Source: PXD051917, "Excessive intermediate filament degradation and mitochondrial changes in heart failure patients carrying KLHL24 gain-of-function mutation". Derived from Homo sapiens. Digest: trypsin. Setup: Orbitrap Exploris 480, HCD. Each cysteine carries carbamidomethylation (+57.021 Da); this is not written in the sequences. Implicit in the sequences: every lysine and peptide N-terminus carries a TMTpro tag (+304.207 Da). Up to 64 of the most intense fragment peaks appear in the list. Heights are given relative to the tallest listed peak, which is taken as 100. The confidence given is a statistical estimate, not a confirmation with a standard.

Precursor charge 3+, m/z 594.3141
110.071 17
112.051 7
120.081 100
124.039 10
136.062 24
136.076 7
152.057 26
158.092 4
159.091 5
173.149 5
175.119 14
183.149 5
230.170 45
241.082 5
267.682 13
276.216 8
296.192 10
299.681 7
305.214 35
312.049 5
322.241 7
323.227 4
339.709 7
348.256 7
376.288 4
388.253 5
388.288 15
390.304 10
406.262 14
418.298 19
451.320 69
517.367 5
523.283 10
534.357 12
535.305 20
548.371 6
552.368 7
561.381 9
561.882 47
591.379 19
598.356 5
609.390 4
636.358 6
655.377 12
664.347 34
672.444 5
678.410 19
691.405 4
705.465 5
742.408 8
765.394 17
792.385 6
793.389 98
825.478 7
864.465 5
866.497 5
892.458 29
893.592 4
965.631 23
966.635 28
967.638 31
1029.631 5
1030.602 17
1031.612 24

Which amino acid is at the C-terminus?
Lysine (K).

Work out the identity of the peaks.
| m/z | ion |
|---|---|
| 120.081 | imm(F) |
| 267.682 | y2-CH4SO++ |
| 299.681 | y2++ |
| 305.214 | cleaved tag |
| 406.262 | b1 |
| 451.320 | y1 |
| 534.357 | y2-CH4SO |
| 535.305 | b2 |
| 591.379 | y3-CH4SO |
| 598.356 | y2 |
| 636.358 | a3 |
| 655.377 | y3 |
| 664.347 | b3 |
| 678.410 | y4-CH4SO |
| 742.408 | y4 |
| 765.394 | a4 |
| 793.389 | b4 |
| 825.478 | y5-CH4SO |
| 864.465 | a5 |
| 892.458 | b5 |

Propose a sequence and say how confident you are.
TEEEVFSGM(ox)K
Conf.: very strong, 99%
Other possibilities: none

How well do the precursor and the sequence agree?
The calculated value is m/z 594.3143, and the resulting error is -0.3 ppm.

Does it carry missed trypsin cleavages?
Missed sites: 0.

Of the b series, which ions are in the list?
b1, b2, b3, b4 and b5.